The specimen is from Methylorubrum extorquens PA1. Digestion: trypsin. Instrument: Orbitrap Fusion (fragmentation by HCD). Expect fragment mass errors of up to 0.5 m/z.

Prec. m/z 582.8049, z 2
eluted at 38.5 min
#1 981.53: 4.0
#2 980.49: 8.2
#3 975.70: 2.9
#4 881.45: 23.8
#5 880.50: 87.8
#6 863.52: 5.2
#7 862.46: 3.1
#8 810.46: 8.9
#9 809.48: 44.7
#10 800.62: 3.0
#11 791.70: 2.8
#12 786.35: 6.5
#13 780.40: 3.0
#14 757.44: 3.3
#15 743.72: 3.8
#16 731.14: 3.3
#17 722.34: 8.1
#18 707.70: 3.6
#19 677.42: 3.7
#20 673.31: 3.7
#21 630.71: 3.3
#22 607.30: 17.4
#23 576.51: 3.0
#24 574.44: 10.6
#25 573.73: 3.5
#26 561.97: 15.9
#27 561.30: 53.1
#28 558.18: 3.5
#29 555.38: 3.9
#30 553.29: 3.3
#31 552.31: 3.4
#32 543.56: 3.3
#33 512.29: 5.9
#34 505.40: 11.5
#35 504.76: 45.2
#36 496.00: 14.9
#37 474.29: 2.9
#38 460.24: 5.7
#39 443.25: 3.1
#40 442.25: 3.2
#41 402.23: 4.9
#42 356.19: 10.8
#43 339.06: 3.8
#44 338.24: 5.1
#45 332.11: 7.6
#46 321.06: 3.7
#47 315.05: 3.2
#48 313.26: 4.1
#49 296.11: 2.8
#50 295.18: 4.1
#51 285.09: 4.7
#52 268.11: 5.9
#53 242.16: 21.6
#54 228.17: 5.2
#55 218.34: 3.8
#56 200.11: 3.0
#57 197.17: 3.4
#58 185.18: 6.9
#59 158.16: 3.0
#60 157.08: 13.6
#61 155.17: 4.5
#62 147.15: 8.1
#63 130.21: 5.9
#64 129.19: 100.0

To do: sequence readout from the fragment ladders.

The precursor is at m/z 582.8049, its charge is 2+, and its neutral mass is 1163.595 Da.

y ions read from the C-terminal end; the starting point is water plus a proton (19.018):
y1 147.15: +128.13 = K/Q
y3 332.11: +184.96 = tentatively A + N, or G + K/Q, order unknown
y4 460.24: +128.13 = K/Q
y5 607.30: +147.06 = F
y6 722.34: +115.04 = D
y7 809.48: +87.14 = S
y8 880.50: +71.02 = A
Taking the last y ion from MH+ leaves 284.10 = tentatively F + H, or H + M(+15.99), or K/Q + R, order unknown

We read the b series from the N-terminus, starting from a proton (1.007):
b(n) 157.08: +156.07 = tentatively R, or G + V, order unknown
b(n) 285.09: +128.01 = K/Q
b(n) 356.19: +71.10 = A

Reading, N- to C-terminus: {156.07}(K/Q)ASDF(K/Q){184.96}(K/Q) (unresolved stretches are given as masses).

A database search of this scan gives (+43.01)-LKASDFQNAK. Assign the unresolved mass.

The gap of 156.07 is (+43.01)-L, calculated 156.090.
The gap of 184.96 is NA, calculated 185.080.
Calculated mass 1163.593 Da; observed 1163.595 Da.

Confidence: highly likely
Identified fragments: y1 = 147.15, y3 = 332.11, y4 = 460.24, y5 = 607.30, y6 = 722.34, y7 = 809.48, y8 = 880.50, y9^2 = 504.76, b1 = 157.08, b2 = 285.09, b3 = 356.19, y2-H2O = 200.11, y4-H2O = 442.25, y8-H2O = 862.46, y9-H2O^2 = 496.00, b2-NH3 = 268.11, b3-H2O = 338.24, a1 = 129.19, y7 isotope = 810.46, y8 isotope = 881.45